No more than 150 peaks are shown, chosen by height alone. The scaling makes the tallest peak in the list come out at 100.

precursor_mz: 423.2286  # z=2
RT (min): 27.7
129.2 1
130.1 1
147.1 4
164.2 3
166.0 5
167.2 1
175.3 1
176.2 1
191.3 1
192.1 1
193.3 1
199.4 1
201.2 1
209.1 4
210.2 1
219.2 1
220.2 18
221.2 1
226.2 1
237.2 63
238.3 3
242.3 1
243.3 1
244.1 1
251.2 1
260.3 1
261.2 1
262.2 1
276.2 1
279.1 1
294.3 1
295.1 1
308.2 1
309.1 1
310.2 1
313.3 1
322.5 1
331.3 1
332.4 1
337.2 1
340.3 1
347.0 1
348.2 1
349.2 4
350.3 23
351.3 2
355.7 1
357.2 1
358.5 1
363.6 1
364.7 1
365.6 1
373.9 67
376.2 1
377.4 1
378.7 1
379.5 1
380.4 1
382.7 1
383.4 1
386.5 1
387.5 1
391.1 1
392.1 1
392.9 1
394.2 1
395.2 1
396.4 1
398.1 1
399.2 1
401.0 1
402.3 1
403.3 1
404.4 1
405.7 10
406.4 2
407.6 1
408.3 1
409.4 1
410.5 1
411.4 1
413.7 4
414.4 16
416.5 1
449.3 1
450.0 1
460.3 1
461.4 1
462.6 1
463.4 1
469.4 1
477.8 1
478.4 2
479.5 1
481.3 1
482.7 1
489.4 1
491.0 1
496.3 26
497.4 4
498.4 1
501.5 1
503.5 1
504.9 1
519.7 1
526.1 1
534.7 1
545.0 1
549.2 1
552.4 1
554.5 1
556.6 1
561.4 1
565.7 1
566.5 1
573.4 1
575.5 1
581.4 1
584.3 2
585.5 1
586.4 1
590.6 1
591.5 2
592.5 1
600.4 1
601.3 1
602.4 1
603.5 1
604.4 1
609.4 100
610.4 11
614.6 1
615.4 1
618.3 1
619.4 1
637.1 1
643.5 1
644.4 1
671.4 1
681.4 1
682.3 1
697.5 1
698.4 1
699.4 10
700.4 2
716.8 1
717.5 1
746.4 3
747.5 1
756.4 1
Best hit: VHIFSDK
Confidence in the match: 0.99
PTMs: none; Bonds covered: 5 of 6; Order not fixed by the main ion series: S5-D6
Interpreted peaks: y1 147.1; a2 209.1; b2-NH3 220.2; b2 237.2; y3 349.2; b3 350.3; b3 M+1 351.3; y6++ 373.9; precursor-H2O++ 414.4; y4 496.3; b4 497.4; b4 M+1 498.4; y5-H2O 591.5; y5-H2O M+1 592.5; y5 609.4; y5 M+1 610.4; b6 699.4; b6 M+1 700.4; y6 746.4; y6 M+1 747.5

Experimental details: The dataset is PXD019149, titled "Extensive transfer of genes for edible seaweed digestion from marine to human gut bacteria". Source species: Bacteroides thetaiotaomicron. The sample: strain: 3731. Protein digestion was performed with trypsin. Precursors were fragmented using CID; instrument: LTQ Orbitrap Classic. Fragment masses are of low resolution, good to about 0.5 m/z.